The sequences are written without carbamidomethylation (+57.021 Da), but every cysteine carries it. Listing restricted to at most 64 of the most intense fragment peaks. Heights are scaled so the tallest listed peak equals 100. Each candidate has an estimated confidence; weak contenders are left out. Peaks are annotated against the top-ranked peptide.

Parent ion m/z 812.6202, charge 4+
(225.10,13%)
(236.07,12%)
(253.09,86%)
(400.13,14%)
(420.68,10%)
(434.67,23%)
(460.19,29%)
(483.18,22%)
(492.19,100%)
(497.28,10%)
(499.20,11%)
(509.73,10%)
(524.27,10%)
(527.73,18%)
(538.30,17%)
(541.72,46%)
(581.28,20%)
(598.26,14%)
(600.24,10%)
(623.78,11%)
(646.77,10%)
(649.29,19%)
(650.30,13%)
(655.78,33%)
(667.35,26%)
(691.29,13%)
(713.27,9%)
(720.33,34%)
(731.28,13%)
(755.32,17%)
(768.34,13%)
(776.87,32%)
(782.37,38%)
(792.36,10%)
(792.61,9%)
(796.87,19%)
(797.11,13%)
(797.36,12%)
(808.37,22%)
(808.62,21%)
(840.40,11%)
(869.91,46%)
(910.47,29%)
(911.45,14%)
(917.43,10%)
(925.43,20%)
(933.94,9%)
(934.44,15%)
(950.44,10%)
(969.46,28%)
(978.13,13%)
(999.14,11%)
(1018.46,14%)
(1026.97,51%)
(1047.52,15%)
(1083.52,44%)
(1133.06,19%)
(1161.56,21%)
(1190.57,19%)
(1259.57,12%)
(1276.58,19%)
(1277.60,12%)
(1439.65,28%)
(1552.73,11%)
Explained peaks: a2 225.10, b2 253.09, b3 400.13, b7^2+ 434.67, b8-H2O^2+ 483.18, b8^2+ 492.19, b4 499.20, y8^2+ 524.27, y4 538.30, b9^2+ 541.72, y9^2+ 581.28, b10^2+ 598.26, b5 600.24, b11-H2O^2+ 646.77, b11^2+ 655.78, y5 667.35, b12^2+ 691.29, b6-H2O 713.27, y11^2+ 720.33, b6 731.28, b13^2+ 755.32, y12^2+ 776.87, y6 782.37, precursor-NH3^4+ 808.37, precursor-NH3^4+ 13C 808.62, y13^2+ 869.91, y7 910.47, y14-NH3^2+ 925.43, y14^2+ 933.94, y14^2+ 13C 934.44, y15^2+ 969.46, y24^3+ 999.14, y16-NH3^2+ 1018.46, y16^2+ 1026.97, y8 1047.52, y17^2+ 1083.52, y18^2+ 1133.06, y9 1161.56, y19^2+ 1190.57, y10-NH3 1259.57, y10 1276.58, y11 1439.65, y12 1552.73
Peptide: DHM[Oxidation]VTMHDVLDAQWLYDNHKDESYLR
Probability correct: 0.99
Modified residues: oxidation on M3
Formula: C141H207N39O46S2
Precursor mass error: +0.6 ppm
Protein match: H/ACA ribonucleoprotein complex subunit DKC1 (DKC1, O60832)
Species: Homo sapiens
Measured neutral mass: 3246.452 Da
Order not fixed by the main ion series: D1-H2, S23-R26

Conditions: This one is from Homo sapiens. Sample conditions: method: label-free. Proteolytic enzyme: trypsin. Fragmented using HCD.